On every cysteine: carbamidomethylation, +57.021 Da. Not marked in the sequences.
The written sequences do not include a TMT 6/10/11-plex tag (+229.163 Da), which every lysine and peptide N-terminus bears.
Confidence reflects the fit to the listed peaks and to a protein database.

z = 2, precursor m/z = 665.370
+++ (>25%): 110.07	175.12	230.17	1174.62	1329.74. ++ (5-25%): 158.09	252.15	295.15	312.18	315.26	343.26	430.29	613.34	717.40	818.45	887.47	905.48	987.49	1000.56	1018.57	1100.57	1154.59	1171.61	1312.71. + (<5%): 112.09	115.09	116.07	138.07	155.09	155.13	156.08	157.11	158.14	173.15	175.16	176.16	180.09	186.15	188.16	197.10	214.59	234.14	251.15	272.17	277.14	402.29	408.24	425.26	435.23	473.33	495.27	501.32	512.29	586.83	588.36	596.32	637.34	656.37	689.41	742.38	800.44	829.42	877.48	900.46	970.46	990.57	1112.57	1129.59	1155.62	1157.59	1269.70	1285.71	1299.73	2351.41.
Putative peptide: LSASETSLHR (confidence 0.99)
Modified residues: only the fixed ones
Calculated monoisotopic mass: 1328.7251 Da
Intensity explained: 74%
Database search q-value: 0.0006
Protein match: Early endosome antigen 1 (EEA1, Q15075)
Position in protein: 353-362
Organism: Homo sapiens
Order taken from the database: none
Interpreted peaks:
- 1329.74: parent
- 230.17: tag ion
- 175.12: y1
- 110.07: imm(H)
- 987.49: y9
- 905.48: b7
- 343.26: b1
- 315.26: a1
- 295.15: y2-NH3
- 887.47: b7-H2O
- 613.34: y5
- 717.40: b5
- 1018.57: b8
- 430.29: b2
- 818.45: b6
- 1000.56: b8-H2O
- 158.09: y1-NH3
- 312.18: y2
- 588.36: b4
- 501.32: b3
- 656.37: parent-H2O++
- 900.46: y8
- 829.42: y7
- 990.57: a8
- 112.09: imm(R-NH3)
- 800.44: b6-H2O
- 877.48: a7
- 689.41: a5
- 1155.62: b9
- 512.29: y4
- 157.11: y1-H2O
- 495.27: y4-NH3
- 425.26: y3
- 251.15: internal LH
- 408.24: y3-NH3
- 473.33: a3
- 970.46: y9-NH3
- 596.32: y5-NH3
- 402.29: a2
- 742.38: y6

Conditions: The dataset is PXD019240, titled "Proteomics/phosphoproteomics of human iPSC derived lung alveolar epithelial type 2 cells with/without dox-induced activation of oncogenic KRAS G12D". organism=Homo sapiens. Conditions of this sample: strain: iPSC line with NKX2-1 GFP and SFTPC tdTomato reporters; material: iPSC-derived alveolar epithelial type 2 cells; genotype: doxycycline-inducible KRAS G12D in AAVS1; extract: whole proteome; tmt mix: doxycycline vs vehicle. Protein cleavage by trypsin. Instrument of acquisition: Q Exactive HF-X. Fragment m/z values are singly charged equivalents where a charge could be assigned, and as recorded otherwise.